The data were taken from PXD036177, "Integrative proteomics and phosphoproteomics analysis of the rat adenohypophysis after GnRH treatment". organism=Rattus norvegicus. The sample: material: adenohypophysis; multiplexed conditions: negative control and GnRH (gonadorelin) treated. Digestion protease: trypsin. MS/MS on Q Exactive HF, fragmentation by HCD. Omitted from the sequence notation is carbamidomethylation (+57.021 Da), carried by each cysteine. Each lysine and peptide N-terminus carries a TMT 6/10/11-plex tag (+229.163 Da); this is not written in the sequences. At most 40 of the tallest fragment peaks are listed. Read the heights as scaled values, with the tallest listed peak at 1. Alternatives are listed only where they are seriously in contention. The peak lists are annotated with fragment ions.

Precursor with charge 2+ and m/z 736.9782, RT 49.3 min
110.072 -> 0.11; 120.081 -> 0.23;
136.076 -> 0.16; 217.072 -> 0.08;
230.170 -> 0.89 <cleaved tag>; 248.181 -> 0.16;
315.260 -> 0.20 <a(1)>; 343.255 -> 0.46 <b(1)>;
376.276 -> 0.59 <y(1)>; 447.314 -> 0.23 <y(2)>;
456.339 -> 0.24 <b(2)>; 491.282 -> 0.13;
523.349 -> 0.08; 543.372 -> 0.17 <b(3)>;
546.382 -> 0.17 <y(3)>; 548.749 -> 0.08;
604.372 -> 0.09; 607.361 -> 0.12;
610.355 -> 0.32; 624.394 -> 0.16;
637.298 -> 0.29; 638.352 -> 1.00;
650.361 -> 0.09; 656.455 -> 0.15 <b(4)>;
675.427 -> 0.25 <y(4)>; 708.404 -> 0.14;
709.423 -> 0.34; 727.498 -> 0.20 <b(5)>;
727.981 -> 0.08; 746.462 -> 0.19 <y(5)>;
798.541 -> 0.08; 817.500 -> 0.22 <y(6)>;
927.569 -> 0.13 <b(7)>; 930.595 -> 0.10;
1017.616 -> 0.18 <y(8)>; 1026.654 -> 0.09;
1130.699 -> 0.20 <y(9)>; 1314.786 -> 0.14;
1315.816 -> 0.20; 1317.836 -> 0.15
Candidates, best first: {"ILSLAAEVAK": 0.99}
Modifications: only the fixed ones
Formula: C62[13C]8H123N13[15N]2O18
Error: +2.6 ppm
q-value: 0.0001
Organism: Rattus norvegicus
Residues the ladder does not order: none